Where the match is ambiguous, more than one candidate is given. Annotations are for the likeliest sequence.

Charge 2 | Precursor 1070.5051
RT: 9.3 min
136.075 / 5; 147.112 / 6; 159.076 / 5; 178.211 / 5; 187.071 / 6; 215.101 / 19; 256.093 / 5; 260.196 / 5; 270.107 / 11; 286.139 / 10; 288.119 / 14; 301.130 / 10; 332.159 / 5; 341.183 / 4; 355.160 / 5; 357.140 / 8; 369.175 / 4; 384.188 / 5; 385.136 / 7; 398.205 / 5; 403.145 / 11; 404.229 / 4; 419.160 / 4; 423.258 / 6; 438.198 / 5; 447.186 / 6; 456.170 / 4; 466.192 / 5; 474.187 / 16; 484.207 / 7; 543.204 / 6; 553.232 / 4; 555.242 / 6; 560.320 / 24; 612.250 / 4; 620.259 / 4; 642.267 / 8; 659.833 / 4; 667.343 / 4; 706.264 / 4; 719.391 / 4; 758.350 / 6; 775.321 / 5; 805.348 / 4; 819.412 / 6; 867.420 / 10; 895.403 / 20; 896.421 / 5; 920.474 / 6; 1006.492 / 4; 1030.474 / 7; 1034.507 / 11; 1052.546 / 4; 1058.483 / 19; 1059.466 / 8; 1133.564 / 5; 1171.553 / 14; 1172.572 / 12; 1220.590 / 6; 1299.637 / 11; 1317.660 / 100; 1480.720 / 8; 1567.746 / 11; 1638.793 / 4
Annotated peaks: 136.075 Y immonium | 147.112 y1 | 159.076 internal AS | 187.071 internal DA | 215.101 b2 | 260.196 y2 | 270.107 internal DAT-H2O | 286.139 b3 | 288.119 internal DAT | 301.130 internal HY | 369.175 b4-H2O | 398.205 internal PSVN | 403.145 internal DATD | 423.258 y3 | 484.207 b5-H2O | 555.242 b6-H2O | 560.320 y4 | 642.267 b7-H2O | 819.412 y6 | 920.474 y7 | 1034.507 y8 | 1133.564 y9 | 1220.590 y10 | 1299.637 y11-H2O | 1317.660 y11 | 1480.720 y12 | 1567.746 y13 | 1638.793 y14
Putative peptide: VDATDASYPSVNTC(+57.02)VHYLK (confidence 99%)
Modifications: carbamidomethylation on C14
Formula: C93H142N24O32S
Calculated mass: 2138.9943 Da
Error: +0.6 ppm
Bond coverage: 15 of 18
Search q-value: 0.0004
Order not shown by the fragments: V1-D2, T4-D5, C14-V15

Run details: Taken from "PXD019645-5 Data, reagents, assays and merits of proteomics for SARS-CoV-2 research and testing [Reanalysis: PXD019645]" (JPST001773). The protease here was trypsin. Measured on Orbitrap Fusion Lumos.